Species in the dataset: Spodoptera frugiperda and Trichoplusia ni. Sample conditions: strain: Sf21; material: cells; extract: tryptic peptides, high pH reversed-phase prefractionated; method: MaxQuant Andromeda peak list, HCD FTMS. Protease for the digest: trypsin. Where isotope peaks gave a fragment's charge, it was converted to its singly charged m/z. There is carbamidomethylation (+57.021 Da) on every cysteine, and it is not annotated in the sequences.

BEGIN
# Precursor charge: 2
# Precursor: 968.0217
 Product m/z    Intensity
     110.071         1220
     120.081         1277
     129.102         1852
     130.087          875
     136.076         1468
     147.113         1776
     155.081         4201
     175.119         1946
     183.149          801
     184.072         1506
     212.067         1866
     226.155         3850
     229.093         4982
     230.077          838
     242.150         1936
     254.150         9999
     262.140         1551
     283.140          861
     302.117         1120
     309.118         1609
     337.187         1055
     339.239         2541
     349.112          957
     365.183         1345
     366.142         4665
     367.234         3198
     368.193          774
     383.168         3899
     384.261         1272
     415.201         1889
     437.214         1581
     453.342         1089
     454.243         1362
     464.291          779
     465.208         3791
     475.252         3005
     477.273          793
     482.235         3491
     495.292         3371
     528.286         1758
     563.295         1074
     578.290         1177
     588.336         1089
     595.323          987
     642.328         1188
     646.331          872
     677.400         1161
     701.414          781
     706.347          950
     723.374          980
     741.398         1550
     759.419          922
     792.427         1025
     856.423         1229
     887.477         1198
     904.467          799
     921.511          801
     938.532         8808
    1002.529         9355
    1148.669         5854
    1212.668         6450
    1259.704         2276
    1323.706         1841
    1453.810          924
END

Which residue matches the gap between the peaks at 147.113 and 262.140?
The step is 115.027; aspartate (D) has residue mass 115.027 and matches it.

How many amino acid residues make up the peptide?
The peptide has 18 residues.

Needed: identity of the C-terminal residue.
Lysine, i.e. K.

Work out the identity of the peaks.
147.11 y1+, 262.14 y2+, 475.25 y4+, 588.34 y5+, 701.41 y6+, 1002.53 y9+, 1212.67 y11+, 1453.81 y13+, 229.09 b2+, 383.17 b4+, 482.24 b5+, 595.32 b6+, 723.37 b7+, 129.10 y1-H2O+, 130.09 y1-NH3+, 938.53 y9-CH4SO+, 1148.67 y11-CH4SO+, 1323.71 y12-NH3+, 212.07 b2-NH3+, 309.12 b3-NH3+, 366.14 b4-NH3+, 465.21 b5-NH3+, 578.29 b6-NH3+, 706.35 b7-NH3+, 454.24 a5+, 155.08 int. PG, 242.15 int. IQ, 254.15 int. PGV, 302.12 int. PGM(ox), 367.23 int. PGVI, 368.19 int. NPGV, 415.20 int. IPGM(ox), 495.29 int. PGVIQ, 528.29 int. PGM(ox)LI, 642.33 int. PGM(ox)LIN

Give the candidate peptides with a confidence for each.
NNPGVIQPIPGM(ox)LINVDK - very high

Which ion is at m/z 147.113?
m/z 147.113: y1+, the last residue (K), charge 1+.

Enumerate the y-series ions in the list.
y1, y2, y4, y5, y6, y9, y11 and y13.

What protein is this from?
Partner of Y14 and mago (SFRICE_007003, A0A2H1WK89, Spodoptera frugiperda), residues 78 to 95 (not unique: other genes encoding it, 1).

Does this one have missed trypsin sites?
Count: 0.